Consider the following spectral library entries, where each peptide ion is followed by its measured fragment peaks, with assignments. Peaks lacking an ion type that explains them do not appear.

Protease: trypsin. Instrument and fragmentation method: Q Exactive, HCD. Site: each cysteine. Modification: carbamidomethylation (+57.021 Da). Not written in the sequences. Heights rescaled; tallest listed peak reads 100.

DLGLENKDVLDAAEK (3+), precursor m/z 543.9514
129.1024; 10 "y(1)-H2O",
130.0863; 3 "y(1)-NH3",
143.0821; 5 "int AA",
143.1177; 9 "int LG-CO",
147.1132; 7 "y(1)",
171.1131; 5 "int LG",
201.1235; 100 "a(2)",
229.1184; 18 "b(2)",
258.1443; 5 "a(3)",
276.1551; 6 "y(2)",
286.1399; 11 "b(3)",
347.1935; 6 "y(3)",
418.2297; 13 "y(4)",
533.2571; 16 "y(5)",
551.7902; 6 "y(10)(2+)",
607.3057; 11 "y(11)-H2O(2+)",
616.3127; 8 "y(11)(2+)",
646.3413; 19 "y(6)",
672.8522; 6 "y(12)(2+)",
692.3600; 4 "y(13)-H2O(2+)",
692.8494; 5 "y(13)-NH3(2+)",
701.3646; 63 "y(13)(2+)",
745.4096; 5 "y(7)",
860.4356; 12 "y(8)",
885.4334; 11 "b(8)",
984.5015; 8 "b(9)",
988.5312; 3 "y(9)",
1102.5687; 3 "y(10)"
Chance of being right: 0.99

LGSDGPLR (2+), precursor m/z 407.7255
70.0660; 26 "immonium P",
86.0972; 100 "immonium L/I",
143.1182; 8 "a(2)",
158.0927; 4 "y(1)-NH3",
171.1131; 14 "b(2)",
175.1191; 24 "y(1)",
399.2140; 4 "prec-NH3(2+)",
442.2790; 14 "y(4)",
644.3349; 9 "y(6)",
701.3596; 18 "y(7)"
Chance of being right: 0.98

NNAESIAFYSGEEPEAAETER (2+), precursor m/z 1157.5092
175.1191; 11 "y(1)",
229.0933; 26 "b(2)",
283.1037; 10 "b(3)-NH3",
300.1302; 28 "b(3)",
405.2096; 13 "y(3)",
412.1472; 9 "b(4)-NH3",
429.1726; 24 "b(4)",
498.1912; 16 "b(5)-H2O",
499.1829; 8 "b(5)-NH3",
516.2044; 16 "b(5)",
534.2527; 12 "y(4)",
601.2941; 8 "a(6)",
605.2891; 13 "y(5)",
611.2792; 22 "b(6)-H2O",
629.2891; 10 "b(6)",
676.3249; 13 "y(6)",
682.3193; 10 "b(7)-H2O",
683.3011; 18 "b(7)-NH3",
700.3284; 16 "b(7)",
829.3766; 10 "b(8)-H2O",
830.3698; 12 "b(8)-NH3",
847.3918; 10 "b(8)",
902.4217; 76 "y(8)",
993.4348; 8 "b(9)-NH3",
1010.4625; 9 "b(9)",
1031.4636; 32 "y(9)",
1097.4894; 6 "b(10)",
1160.5021; 13 "y(10)",
1217.5273; 55 "y(11)",
1304.5601; 98 "y(12)",
1467.6233; 92 "y(13)",
1614.6926; 78 "y(14)",
1685.7312; 100 "y(15)",
1798.8108; 13 "y(16)",
1885.8583; 24 "y(17)"
Chance of being right: 0.99

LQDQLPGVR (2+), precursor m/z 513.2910
72.0817; 17 "immonium V",
84.0452; 10 "immonium Q-NH3",
86.0972; 100 "immonium L/I",
88.0400; 7 "immonium D",
101.0716; 8 "immonium Q",
158.0927; 4 "y(1)-NH3",
175.1192; 21 "y(1)",
225.1235; 8 "b(2)-NH3",
242.1502; 17 "b(2)",
357.1764; 5 "b(3)",
428.2621; 28 "y(4)",
447.7437; 8 "y(8)-H2O(2+)",
541.3466; 6 "y(5)",
669.4061; 9 "y(6)",
784.4315; 35 "y(7)",
895.4621; 5 "y(8)-NH3"
Chance of being right: 0.99

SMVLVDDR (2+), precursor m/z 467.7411
72.0817; 75 "immonium V",
86.0972; 100 "immonium L/I",
88.0399; 11 "immonium D",
158.0926; 12 "y(1)-NH3",
175.1192; 44 "y(1)",
191.0851; 32 "a(2)",
219.0799; 33 "b(2)",
290.1455; 19 "y(2)",
318.1460; 8 "b(3)",
431.2372; 18 "b(4)",
459.2178; 12 "prec-NH3(2+)",
504.2385; 14 "y(4)",
617.3273; 29 "y(5)",
716.3942; 26 "y(6)"
Chance of being right: 0.90